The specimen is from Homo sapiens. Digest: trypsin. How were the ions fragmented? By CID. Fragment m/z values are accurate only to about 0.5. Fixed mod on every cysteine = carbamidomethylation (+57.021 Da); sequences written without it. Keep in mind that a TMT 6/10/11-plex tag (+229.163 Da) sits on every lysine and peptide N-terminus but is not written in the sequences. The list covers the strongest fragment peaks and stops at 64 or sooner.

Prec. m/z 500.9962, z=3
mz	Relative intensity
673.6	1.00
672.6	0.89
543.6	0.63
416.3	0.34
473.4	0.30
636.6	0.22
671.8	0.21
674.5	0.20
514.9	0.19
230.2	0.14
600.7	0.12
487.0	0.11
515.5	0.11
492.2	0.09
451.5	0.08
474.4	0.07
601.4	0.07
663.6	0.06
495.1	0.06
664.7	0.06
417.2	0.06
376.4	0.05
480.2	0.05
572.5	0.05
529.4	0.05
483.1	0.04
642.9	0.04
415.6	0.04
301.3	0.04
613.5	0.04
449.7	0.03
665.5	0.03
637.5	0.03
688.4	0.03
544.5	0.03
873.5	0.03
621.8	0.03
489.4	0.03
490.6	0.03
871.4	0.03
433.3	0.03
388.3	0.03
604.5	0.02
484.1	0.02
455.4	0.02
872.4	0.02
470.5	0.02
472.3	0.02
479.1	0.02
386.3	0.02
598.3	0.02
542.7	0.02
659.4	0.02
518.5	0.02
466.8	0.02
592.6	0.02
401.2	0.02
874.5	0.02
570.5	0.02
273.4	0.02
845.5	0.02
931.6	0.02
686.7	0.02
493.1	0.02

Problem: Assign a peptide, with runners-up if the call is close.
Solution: ADIAAKPK (0.99)

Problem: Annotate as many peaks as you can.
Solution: y6++ 543.6, b2 416.3, y2 473.4, b6++ 514.9, y7++ 600.7, y5++ 487.0, y4++ 451.5, y2 isotope 474.4, b2 isotope 417.2, y1 376.4, b3 529.4, b1 301.3, a2 388.3, y2-H2O 455.4

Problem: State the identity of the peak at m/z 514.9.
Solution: The identity of the m/z 514.9 peak is b6++: the first 6 residues (ADIAAK), charge 2+.